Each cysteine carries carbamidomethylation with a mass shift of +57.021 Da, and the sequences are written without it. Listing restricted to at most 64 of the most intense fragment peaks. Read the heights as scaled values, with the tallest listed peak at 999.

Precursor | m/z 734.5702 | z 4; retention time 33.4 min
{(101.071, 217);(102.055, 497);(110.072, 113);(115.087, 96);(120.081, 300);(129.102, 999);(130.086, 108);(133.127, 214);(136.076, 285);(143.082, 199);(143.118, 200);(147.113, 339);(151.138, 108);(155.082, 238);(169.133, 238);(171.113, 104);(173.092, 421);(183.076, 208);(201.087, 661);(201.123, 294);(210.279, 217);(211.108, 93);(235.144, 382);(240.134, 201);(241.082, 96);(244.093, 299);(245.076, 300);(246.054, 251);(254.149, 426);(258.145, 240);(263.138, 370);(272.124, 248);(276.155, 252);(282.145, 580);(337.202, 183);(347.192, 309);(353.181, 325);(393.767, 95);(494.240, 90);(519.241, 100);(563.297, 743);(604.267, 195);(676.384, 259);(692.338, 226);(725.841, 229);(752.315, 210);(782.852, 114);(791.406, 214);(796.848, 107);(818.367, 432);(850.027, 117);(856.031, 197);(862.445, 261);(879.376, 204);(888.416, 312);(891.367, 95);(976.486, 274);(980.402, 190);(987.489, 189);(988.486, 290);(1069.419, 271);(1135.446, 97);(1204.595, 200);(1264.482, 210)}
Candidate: EAVAAEVKNEEEDQKEDEEDQNEEK isolated at M+1
Conf.: 0.55
Next best: EAVAAEVKN[Deamidated]EEEDQKEDEEDQNEEK 0.25; EAVAAEVKNEEEDQ[Deamidated]KEDEEDQNEEK 0.10
Neutral mass: 2934.252 Da (M+1 peak)
Annotation, taking the likeliest candidate: imm(Q) 101.071; a1 102.055; y1-18 129.102; y1-17 130.086; y1 147.113; a2 173.092; b2-18 183.076; b2 201.087; y2-18 258.145; AAE internal 272.124; y2 276.155; b3-18 282.145; b4-18 353.181; y4 519.241; y12-17(2+) 752.315; y7 891.367; y9 1135.446; y10 1264.482

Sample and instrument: Origin (species): Homo sapiens. Sample conditions: material: T lymphocyte nuclei; extract: TiO2 phosphopeptide enrichment; silac mix: resting vs IL-2 stimulated 5 min. Digestion enzyme: trypsin. Fragmentation technique: HCD.